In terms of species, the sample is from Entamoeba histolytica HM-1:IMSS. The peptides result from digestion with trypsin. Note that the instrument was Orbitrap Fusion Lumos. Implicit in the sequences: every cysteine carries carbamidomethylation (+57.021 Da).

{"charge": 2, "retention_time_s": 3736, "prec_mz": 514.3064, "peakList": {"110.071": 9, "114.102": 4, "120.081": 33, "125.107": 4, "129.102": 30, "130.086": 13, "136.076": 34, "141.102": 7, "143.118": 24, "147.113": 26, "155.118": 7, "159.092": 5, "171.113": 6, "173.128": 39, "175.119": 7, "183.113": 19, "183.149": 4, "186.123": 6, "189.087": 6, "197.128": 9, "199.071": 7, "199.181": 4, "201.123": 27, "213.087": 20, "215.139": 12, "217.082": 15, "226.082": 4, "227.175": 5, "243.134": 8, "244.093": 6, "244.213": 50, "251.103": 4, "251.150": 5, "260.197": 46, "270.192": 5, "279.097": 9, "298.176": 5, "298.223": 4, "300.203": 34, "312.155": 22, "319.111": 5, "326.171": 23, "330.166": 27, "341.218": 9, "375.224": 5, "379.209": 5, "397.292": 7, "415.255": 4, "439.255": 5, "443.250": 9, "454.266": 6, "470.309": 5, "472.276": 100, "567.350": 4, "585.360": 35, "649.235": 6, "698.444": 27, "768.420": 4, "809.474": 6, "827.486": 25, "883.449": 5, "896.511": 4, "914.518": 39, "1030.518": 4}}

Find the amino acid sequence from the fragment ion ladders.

The neutral mass is 1026.598 Da for the 2+ precursor at m/z 514.3064.

For the y series, read from the C-terminus and start from water plus a proton (19.018):
y1 147.113: +128.095 = K
y2 260.197: +113.084 = L/I
y3 375.224: +115.027 = D
y4 472.276: +97.052 = P
y5 585.360: +113.084 = L/I
y6 698.444: +113.084 = L/I
y7 827.486: +129.042 = E
y8 914.518: +87.032 = S
Intact peptide (MH+) less the final y ion: 113.09 = L/I

Starting from a proton (1.007), the b series reads from the N-terminus:
b2 201.123: +200.116 = a mass that would fit L/I + S, or T + V
b3 330.166: +129.043 = E
b4 443.250: +113.084 = L/I
b 768.420: +325.170 = a gap, left open
Gap from the last b ion to MH+ - H2O: 241.17 = a mass that would fit K + L/I

Result: LSEILPDIK, 1026.596 Da (calculated). Note that the steps do not separate L from I.

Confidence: secure
Ion assignments:
129.102,y1-H2O
130.086,y1-NH3
147.113,y1
173.128,a2
183.113,b2-H2O
189.087,SE-CO internal
199.071,SE-H2O internal
199.181,IL-CO internal
201.123,b2
213.087,PD internal
215.139,EI-CO internal
217.082,SE internal
227.175,IL internal
243.134,EI internal
260.197,y2
312.155,b3-H2O
326.171,LPD internal
330.166,b3
375.224,y3
415.255,a4
439.255,ILPD internal
443.250,b4
454.266,y4-H2O
472.276,y4
567.350,y5-H2O
585.360,y5
698.444,y6
768.420,b7
809.474,y7-H2O
827.486,y7
896.511,y8-H2O
914.518,y8